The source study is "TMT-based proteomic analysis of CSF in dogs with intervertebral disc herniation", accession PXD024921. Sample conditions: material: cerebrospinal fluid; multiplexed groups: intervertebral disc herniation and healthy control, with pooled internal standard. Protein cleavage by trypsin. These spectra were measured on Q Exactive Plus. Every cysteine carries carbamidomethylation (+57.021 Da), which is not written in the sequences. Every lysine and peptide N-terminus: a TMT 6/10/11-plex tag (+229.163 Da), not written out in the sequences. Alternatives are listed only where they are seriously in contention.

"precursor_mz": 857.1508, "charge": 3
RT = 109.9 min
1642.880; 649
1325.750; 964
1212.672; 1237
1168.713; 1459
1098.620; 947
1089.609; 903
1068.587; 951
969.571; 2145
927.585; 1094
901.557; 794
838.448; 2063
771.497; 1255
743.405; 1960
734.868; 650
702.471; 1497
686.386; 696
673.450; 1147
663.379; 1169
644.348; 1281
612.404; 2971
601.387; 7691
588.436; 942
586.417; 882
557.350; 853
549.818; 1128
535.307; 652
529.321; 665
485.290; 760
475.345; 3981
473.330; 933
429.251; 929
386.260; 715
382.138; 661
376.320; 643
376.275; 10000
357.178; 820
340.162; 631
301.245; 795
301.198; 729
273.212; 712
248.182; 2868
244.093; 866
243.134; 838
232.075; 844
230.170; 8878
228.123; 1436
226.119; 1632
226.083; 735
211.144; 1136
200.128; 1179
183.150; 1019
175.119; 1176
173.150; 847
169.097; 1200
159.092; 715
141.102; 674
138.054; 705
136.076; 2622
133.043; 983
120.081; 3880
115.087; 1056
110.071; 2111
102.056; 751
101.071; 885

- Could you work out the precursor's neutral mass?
  With 1.00728 as the proton mass, (m/z − 1.00728) × 3 = 2568.431 Da.

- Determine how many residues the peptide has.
  Peptide length = 19 residues.

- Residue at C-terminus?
  It is lysine (K).

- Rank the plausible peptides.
  LAN[+0.9840]DVLLENICALEGLPQK (0.95)

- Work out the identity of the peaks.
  {"101.071": "immonium Q", "102.056": "immonium E", "133.043": "immonium C(cam)", "230.170": "tag ion", "301.198": "y3 2+", "357.178": "LEN internal", "376.275": "y1", "529.321": "b3", "601.387": "y3", "644.348": "b4", "743.405": "b5", "771.497": "y5", "969.571": "b7", "1098.620": "b8", "1212.672": "b9", "1325.750": "b10"}

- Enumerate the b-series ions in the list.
  b3, b4, b5, b7, b8, b9 and b10.

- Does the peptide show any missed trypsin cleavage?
  The peptide contains none.